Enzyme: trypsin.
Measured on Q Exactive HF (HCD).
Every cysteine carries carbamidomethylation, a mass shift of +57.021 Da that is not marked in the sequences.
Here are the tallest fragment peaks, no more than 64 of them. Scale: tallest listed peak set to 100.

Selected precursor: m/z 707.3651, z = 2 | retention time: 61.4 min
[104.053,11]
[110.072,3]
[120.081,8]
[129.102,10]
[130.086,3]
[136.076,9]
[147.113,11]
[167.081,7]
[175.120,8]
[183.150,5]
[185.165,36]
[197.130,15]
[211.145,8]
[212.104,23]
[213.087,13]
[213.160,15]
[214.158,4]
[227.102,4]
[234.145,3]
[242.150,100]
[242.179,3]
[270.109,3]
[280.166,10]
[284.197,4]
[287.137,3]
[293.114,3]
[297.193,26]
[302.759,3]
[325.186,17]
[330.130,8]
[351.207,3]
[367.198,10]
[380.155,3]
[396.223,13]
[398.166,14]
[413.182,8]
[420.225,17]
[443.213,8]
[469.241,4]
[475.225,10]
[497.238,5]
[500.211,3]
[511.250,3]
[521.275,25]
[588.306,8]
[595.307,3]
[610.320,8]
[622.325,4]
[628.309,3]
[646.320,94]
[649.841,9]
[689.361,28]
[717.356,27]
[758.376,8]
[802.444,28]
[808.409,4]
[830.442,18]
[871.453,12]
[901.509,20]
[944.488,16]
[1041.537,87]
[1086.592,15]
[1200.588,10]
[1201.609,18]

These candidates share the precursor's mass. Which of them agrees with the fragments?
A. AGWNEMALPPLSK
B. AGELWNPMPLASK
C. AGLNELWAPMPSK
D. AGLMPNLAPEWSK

D
Count the b and y ions that match: 2 for A, 2 for B, 3 for C and 10 for D.

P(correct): 0.99
Annotated peaks:
147.113  y1
234.145  y2
420.225  y3
646.320  y5
717.356  y6
830.442  y7
944.488  y8
1041.537  y9
521.275  y9++
242.150  b3
129.102  y1-H2O
130.086  y1-NH3
628.309  y5-H2O
214.158  a3
212.104  internal PN
227.102  internal PE
325.186  internal PNL
396.223  internal PNLA
413.182  internal PEW
500.211  internal PEWS
622.325  internal PNLAPE
104.053  imm. M
Probable second peptide in the scan: LVDDVIYEVYGK (2+, m/z 706.87): b2 213.160, y3 367.198, b4 443.213, y5 595.307, y6 758.376, y7 871.453